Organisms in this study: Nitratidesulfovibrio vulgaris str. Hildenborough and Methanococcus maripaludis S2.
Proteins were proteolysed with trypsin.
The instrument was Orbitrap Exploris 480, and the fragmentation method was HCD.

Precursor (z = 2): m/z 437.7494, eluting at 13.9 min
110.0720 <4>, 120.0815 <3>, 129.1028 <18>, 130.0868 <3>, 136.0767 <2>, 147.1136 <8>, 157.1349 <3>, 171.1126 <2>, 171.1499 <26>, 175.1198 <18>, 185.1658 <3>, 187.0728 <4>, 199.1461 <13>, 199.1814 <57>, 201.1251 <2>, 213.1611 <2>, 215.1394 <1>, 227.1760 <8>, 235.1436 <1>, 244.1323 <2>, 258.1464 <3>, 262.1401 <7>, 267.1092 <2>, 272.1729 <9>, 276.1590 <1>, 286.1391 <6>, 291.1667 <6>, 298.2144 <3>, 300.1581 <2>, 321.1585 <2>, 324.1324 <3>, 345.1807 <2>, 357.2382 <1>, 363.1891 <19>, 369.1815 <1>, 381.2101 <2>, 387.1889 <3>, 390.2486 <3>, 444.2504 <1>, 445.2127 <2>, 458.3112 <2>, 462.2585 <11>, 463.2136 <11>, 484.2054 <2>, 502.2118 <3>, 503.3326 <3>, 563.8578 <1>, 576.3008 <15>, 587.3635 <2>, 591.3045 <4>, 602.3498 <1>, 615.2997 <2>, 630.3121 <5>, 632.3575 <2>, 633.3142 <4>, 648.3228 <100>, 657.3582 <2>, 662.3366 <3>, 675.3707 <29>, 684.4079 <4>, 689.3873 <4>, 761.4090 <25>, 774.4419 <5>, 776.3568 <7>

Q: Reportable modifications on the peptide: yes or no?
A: Negative.

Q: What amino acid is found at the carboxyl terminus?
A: Lysine, written K.

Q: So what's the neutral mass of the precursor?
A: Neutral mass: 873.484 Da; formula: (m/z − 1.00728) × 2.

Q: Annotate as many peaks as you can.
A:
* 147.1136 = y1
* 262.1401 = y2
* 363.1891 = y3
* 462.2585 = y4
* 591.3045 = y5
* 648.3228 = y6
* 761.4090 = y7
* 381.2101 = y7++
* 227.1760 = b2
* 129.1028 = y1-H2O
* 130.0868 = y1-NH3
* 244.1323 = y2-H2O
* 345.1807 = y3-H2O
* 444.2504 = y4-H2O
* 630.3121 = y6-H2O
* 199.1814 = a2
* 171.1126 = internal-IG
* 187.0728 = internal-GE
* 201.1251 = internal-VT
* 286.1391 = internal-GEV
* 300.1581 = internal-IGE
* 387.1889 = internal-GEVT

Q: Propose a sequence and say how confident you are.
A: LIGEVTDK
Match probability: 99%
Alternatives: none close

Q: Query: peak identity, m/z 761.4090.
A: The identity of the m/z 761.4090 peak is y7: the last 7 residues (IGEVTDK), charge 1+.

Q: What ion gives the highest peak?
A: The m/z 648.3228 peak is y6, meaning the last 6 residues (GEVTDK), charge 1+.

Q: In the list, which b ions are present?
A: b2.

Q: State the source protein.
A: Homoserine dehydrogenase (hom, Q6LWK7, Methanococcus maripaludis), residues 267 to 274.